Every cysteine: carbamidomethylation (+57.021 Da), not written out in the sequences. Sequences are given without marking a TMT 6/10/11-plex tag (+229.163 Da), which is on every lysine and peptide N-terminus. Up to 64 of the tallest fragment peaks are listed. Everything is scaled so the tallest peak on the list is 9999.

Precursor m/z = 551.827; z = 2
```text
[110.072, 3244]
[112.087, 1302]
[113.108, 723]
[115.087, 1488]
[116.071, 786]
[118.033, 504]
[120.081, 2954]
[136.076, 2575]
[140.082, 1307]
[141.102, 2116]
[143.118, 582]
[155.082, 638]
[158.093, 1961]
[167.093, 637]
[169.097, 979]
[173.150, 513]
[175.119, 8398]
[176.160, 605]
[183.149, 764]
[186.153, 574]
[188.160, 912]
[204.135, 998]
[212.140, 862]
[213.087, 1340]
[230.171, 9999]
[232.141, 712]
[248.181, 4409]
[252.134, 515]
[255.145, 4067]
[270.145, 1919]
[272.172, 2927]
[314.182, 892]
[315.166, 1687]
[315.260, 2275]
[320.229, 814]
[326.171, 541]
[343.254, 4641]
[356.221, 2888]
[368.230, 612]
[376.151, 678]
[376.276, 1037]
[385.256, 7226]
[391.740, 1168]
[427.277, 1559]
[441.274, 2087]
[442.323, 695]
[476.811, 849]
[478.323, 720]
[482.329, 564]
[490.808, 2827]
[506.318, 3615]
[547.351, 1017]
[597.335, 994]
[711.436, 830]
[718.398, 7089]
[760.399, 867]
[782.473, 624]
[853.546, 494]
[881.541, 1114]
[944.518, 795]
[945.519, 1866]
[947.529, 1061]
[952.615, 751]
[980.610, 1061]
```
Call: LYPDIPR [0.99]
Monoisotopic mass: 1101.6385 Da; Backbone bonds with an ion: 5 of 6; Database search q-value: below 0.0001; From protein: Peptidyl-prolyl cis-trans isomerase (Synpcc7942_0653, Q31QI4); Location: 44-50; Organism: Synechococcus elongatus
Ions assigned: [(175.119, "y1"), (272.172, "y2"), (385.256, "y3"), (597.335, "y5"), (760.399, "y6"), (343.254, "b1"), (506.318, "b2"), (718.398, "b4"), (158.093, "y1-NH3"), (255.145, "y2-NH3"), (368.230, "y3-NH3"), (315.260, "a1"), (478.323, "a2"), (213.087, "int PD"), (326.171, "int PDI"), (376.151, "int YPD"), (112.087, "imm R-NH3"), (136.076, "imm Y"), (230.171, "tag ion")]

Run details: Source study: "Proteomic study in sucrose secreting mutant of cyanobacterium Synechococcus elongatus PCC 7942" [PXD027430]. In terms of species, the sample is from Synechococcus elongatus PCC 7942 = FACHB-805. Sample details: strain: PCC 7942. The proteins had been digested by trypsin. Source instrument: Q Exactive HF.